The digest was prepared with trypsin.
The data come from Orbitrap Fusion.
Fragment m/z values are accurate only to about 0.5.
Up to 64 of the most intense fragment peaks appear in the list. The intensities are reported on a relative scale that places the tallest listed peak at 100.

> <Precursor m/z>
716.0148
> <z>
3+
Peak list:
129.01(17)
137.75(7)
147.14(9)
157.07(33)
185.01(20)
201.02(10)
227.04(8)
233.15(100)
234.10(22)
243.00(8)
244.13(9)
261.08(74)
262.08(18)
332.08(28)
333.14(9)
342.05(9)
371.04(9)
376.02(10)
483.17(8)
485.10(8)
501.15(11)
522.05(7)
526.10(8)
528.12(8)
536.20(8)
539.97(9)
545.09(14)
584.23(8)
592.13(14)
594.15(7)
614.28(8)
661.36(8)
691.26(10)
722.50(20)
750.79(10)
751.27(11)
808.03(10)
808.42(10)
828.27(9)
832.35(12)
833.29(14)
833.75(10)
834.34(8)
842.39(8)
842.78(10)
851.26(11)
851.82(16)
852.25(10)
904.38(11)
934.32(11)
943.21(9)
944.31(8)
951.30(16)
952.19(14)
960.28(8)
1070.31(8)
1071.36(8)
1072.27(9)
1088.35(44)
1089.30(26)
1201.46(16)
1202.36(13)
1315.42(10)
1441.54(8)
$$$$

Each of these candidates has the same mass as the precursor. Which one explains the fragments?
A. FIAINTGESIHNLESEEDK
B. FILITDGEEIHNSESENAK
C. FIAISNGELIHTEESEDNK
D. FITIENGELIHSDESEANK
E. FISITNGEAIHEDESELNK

FIAISNGELIHTEESEDNK, labeled C.

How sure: 99%
Fragment annotation: 233.15 (a2); 261.08 (y2 or b2); 1088.35 (y9); 332.08 (b3); 1089.30 (y9 13C); 722.50 (y12++); 129.01 (y1-H2O); 1201.46 (y10); 851.82 (y15++); 951.30 (y8); 592.13 (y5); 833.29 (y7-NH3); 545.09 (y9++); 1202.36 (y10 13C); 832.35 (b8); 751.27 (y13++); 501.15 (y13+++); 376.02 (y3); 808.03 (y14++); 943.21 (y17++ or b17++); 147.14 (y1); 1071.36 (y9-NH3); 1070.31 (y9-H2O); 243.00 (b2-H2O or y2-H2O); 842.39 (y15-H2O++)